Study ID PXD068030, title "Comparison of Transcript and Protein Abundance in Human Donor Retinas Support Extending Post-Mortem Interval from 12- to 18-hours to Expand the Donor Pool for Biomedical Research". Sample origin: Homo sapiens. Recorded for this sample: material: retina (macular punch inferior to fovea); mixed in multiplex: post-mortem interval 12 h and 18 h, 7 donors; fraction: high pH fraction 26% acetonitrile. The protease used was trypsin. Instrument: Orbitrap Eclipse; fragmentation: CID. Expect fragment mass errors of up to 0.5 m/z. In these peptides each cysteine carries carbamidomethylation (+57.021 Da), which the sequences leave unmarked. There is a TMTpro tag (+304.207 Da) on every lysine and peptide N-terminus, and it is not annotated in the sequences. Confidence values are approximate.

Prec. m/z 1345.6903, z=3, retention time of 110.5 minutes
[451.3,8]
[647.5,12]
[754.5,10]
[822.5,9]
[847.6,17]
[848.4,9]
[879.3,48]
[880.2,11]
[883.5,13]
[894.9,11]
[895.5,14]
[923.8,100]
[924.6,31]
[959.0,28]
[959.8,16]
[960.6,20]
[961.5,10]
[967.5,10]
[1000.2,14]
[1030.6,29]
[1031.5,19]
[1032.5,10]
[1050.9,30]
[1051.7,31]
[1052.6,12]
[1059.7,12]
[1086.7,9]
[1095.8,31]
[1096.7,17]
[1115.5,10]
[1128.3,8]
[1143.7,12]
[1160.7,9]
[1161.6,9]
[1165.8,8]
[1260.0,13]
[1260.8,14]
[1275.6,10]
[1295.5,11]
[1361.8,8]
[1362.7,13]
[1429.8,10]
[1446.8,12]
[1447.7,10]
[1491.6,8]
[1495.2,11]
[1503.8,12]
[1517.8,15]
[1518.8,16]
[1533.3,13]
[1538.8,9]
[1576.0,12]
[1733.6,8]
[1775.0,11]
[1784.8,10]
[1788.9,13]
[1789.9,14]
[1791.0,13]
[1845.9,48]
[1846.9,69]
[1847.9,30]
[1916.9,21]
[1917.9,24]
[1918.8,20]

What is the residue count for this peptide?
Residues: 33.

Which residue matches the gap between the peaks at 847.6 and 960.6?
The spacing comes out at 113.0. That corresponds to leucine or isoleucine (L/I), residue mass 113.1.

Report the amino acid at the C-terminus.
Lysine (K)

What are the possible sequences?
{"ENVSILAEDLEGSLASSVAGPNSESMIFETTTK": "very high"}

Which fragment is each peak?
451.3 [y1], 647.5 [b3], 754.5 [y4], 847.6 [b5], 848.4 [b5 isotope], 883.5 [y5], 894.9 [y13++], 923.8 [y14++ or b15++], 959.0 [y15++], 960.6 [b6], 961.5 [b6 isotope], 1030.6 [y6], 1086.7 [b19-H2O++ or y18-H2O++], 1095.8 [b19++ or y18++], 1143.7 [y7], 1160.7 [b8], 1260.0 [y22++], 1275.6 [b9], 1361.8 [y9], 1446.8 [b26++], 1517.8 [b11], 1518.8 [b11 isotope], 1775.0 [b14], 1788.9 [y13], 1789.9 [y13 isotope], 1845.9 [y14], 1916.9 [y15], 1917.9 [y15 isotope]

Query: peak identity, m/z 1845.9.
The ion observed at m/z 1845.9 is y14. It represents the last 14 residues (GPNSESMIFETTTK), charge 1+.

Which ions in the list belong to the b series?
b3, b5, b6, b8, b9, b11, b14 and b26.